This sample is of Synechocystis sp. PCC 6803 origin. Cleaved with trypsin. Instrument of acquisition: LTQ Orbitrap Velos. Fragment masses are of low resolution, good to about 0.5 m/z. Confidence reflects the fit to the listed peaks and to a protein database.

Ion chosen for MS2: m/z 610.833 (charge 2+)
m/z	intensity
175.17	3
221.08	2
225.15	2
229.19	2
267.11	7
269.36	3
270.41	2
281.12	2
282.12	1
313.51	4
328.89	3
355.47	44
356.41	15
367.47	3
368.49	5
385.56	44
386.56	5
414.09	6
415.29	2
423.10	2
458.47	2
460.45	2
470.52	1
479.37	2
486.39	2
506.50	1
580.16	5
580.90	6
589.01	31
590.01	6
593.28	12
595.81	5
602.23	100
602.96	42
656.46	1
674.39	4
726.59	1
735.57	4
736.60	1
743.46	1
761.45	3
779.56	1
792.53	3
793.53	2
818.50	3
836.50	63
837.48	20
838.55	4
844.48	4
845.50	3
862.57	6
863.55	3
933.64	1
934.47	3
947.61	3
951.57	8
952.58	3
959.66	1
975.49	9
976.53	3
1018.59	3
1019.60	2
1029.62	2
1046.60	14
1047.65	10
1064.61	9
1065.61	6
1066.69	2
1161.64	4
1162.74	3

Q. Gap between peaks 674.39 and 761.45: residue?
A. Gap 87.06: serine (S), residue mass 87.03.

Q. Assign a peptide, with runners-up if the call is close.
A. {"RLDTTSSTLAR": "99%"}

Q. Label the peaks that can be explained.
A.
175.17 → y1
486.39 → b4
602.23 → prec-18^2+
674.39 → b6
735.57 → y7
736.60 → y7 iso1
743.46 → b7-18
761.45 → b7
818.50 → y8-18
836.50 → y8
837.48 → y8 iso1
844.48 → b8-18
862.57 → b8
863.55 → b8 iso1
934.47 → y9-17
947.61 → a9
951.57 → y9
952.58 → y9 iso1
975.49 → b9
976.53 → b9 iso1
1018.59 → a10
1029.62 → b10-17
1046.60 → b10
1047.65 → b10 iso1
1064.61 → y10
1065.61 → y10 iso1

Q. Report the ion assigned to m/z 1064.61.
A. m/z 1064.61 corresponds to y10, i.e. the last 10 residues (LDTTSSTLAR), charge 1+.

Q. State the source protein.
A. Slr0637 protein (slr0637, Q55715), residues 218 to 228.

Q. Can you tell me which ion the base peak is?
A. m/z 602.23 = prec-18^2+; the whole peptide after loss of water.

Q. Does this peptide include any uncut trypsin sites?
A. 1 missed: after R1.